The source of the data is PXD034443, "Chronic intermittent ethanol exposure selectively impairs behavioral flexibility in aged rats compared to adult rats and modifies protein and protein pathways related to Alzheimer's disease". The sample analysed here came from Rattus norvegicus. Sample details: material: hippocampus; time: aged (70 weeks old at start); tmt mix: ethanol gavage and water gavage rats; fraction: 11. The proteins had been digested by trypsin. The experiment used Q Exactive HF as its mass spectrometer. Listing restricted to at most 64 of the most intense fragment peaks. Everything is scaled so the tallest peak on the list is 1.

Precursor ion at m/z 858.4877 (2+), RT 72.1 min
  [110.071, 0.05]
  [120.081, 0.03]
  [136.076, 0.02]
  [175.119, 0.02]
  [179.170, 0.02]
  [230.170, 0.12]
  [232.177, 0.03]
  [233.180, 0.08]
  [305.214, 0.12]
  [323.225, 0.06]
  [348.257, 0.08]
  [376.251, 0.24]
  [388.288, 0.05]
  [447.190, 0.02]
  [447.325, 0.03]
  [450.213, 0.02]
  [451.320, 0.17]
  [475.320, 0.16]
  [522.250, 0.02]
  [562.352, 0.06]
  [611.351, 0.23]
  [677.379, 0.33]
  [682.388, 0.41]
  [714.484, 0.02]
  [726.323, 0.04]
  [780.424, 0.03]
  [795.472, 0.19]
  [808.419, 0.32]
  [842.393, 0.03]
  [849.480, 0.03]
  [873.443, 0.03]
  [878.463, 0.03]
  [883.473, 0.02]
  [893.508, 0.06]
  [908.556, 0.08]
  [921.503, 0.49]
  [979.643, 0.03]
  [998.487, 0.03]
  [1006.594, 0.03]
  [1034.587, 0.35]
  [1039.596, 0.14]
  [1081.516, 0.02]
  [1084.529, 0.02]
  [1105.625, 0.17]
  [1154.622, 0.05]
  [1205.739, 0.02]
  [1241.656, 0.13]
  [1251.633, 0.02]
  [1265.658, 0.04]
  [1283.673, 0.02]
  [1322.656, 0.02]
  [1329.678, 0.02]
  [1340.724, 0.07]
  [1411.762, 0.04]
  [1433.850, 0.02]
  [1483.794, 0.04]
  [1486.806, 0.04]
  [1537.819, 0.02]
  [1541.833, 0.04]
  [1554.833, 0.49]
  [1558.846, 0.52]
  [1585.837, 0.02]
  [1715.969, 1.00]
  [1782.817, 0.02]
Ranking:
- [TMTpro]-AVSDMLIAC[Carbamidomethyl]K[TMTpro] - high
Molecular formula: C62[13C]14H132N14[15N]4O21S2
Calculated monoisotopic mass: 1714.9607 Da
Precursor mass error: +0.1 ppm
Backbone bonds with an ion: 9 of 9
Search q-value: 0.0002
Measured neutral mass: 1714.961 Da
Interpreted peaks: y1+ = 451.320, y2+ = 611.351, y3+ = 682.388, y4+ = 795.472, y5+ = 908.556, y6+ = 1039.596, y7+ = 1154.622, y8+ = 1241.656, y9+ = 1340.724, b1+ = 376.251, b2+ = 475.320, b3+ = 562.352, b4+ = 677.379, b5+ = 808.419, b6+ = 921.503, b7+ = 1034.587, b8+ = 1105.625, b9+ = 1265.658, a1+ = 348.257, a2+ = 447.325, a5+ = 780.424, a6+ = 893.508, a7+ = 1006.594, prec-H2O++ = 849.480, prec+ = 1715.969, int SDML = 447.190, tag ion = 305.214